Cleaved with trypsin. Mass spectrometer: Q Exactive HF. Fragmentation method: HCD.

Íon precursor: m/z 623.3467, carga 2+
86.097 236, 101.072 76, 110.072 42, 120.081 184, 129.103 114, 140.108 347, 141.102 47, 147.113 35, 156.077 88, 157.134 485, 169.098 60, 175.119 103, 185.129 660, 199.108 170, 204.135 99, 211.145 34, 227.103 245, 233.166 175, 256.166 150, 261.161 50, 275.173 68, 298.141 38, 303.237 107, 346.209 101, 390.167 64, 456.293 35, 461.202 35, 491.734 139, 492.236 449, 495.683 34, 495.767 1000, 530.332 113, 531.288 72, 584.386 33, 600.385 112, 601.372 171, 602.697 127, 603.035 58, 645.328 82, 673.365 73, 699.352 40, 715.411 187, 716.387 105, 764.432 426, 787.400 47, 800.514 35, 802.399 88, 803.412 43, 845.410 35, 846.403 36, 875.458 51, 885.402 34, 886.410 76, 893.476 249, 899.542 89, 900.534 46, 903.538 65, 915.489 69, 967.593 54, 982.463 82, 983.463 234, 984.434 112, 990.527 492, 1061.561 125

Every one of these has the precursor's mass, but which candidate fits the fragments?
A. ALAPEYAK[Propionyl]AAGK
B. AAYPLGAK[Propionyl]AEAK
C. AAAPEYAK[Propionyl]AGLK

Option A: ALAPEYAK[Propionyl]AAGK. How many b and y ions does each candidate match? 15 for A, 1 for B and 1 for C.

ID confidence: good
Marked peaks: L/I immonium 86.10; y(1)-H2O 129.10; internal AP-CO 141.10; y(1) 147.11; a(2) 157.13; internal AP 169.10; b(2) 185.13; internal PE-CO 199.11; y(2) 204.14; internal PE 227.10; b(3) 256.17; y(3) 275.17; internal APE 298.14; y(4) 346.21; internal PEY 390.17; internal APEY 461.20; y(9) 2+ 495.77; y(5) 530.33; y(10) 2+ 531.29; y(6) 601.37; b(6) 645.33; y(7) 764.43; y(8)-H2O 875.46; y(8) 893.48; y(9) 990.53; y(10) 1061.56